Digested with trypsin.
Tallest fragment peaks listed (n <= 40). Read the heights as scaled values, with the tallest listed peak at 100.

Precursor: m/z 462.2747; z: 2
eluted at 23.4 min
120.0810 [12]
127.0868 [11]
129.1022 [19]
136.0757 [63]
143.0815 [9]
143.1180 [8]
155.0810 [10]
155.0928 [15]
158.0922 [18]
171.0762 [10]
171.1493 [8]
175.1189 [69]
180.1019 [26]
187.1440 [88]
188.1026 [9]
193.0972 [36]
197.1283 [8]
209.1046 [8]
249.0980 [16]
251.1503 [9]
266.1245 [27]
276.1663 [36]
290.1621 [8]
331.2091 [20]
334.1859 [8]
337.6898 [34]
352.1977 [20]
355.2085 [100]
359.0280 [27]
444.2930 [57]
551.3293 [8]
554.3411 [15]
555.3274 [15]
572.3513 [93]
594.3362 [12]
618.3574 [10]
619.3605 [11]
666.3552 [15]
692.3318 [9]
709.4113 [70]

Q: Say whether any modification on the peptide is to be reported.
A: No, none.

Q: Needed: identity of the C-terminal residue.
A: R, arginine.

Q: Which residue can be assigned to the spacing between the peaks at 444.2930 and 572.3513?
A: Gap 128.0583: glutamine (Q), residue mass 128.0586.

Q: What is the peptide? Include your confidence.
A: TLHQLGVR
Probability correct: 99%

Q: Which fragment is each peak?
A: y1 at 175.1189 | y3 at 331.2091 | y4 at 444.2930 | y5 at 572.3513 | y6 at 709.4113 | y6++ at 355.2085 | b3 at 352.1977 | y1-NH3 at 158.0922 | y5-NH3 at 555.3274 | b2-H2O at 197.1283 | b3-H2O at 334.1859 | a2 at 187.1440 | internal-LH at 251.1503 | internal-HQ at 266.1245